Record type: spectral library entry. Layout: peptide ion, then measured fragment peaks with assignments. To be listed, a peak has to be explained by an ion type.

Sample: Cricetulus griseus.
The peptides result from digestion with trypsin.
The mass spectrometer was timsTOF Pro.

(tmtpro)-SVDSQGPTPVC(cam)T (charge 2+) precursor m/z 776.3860
x:262.088 | i:9 | annotation:y2-H2O
x:280.097 | i:22 | annotation:y2
x:357.157 | i:27 | annotation:PVC(cam) internal
x:476.219 | i:100 | annotation:y4
x:491.318 | i:17 | annotation:b2
x:606.339 | i:29 | annotation:b3
x:675.376 | i:20 | annotation:b4-H2O
x:693.371 | i:22 | annotation:b4
x:731.333 | i:11 | annotation:y7
x:793.436 | i:18 | annotation:a5
x:821.435 | i:99 | annotation:b5
x:878.454 | i:94 | annotation:b6
x:1058.537 | i:31 | annotation:b8-H2O
x:1076.554 | i:75 | annotation:b8
x:1272.674 | i:13 | annotation:b10
How sure: confident, 99%

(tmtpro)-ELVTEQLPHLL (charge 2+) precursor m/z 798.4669
x:110.072 | i:72 | annotation:imm H
x:382.246 | i:14 | annotation:y3
x:434.258 | i:11 | annotation:b1
x:461.290 | i:7 | annotation:y4-H2O
x:479.296 | i:28 | annotation:y4
x:547.342 | i:19 | annotation:b2
x:646.408 | i:37 | annotation:b3
x:729.435 | i:8 | annotation:b4-H2O
x:747.451 | i:22 | annotation:b4
x:831.482 | i:8 | annotation:y7-H2O
x:858.477 | i:5 | annotation:b5-H2O
x:876.502 | i:29 | annotation:b5
x:976.570 | i:6 | annotation:a6
x:1004.556 | i:51 | annotation:b6
x:1117.647 | i:54 | annotation:b7
x:1351.755 | i:78 | annotation:b9
x:1436.843 | i:31 | annotation:a10
x:1464.834 | i:23 | annotation:b10
x:1595.931 | i:100 | annotation:parent
How sure: confident, 99%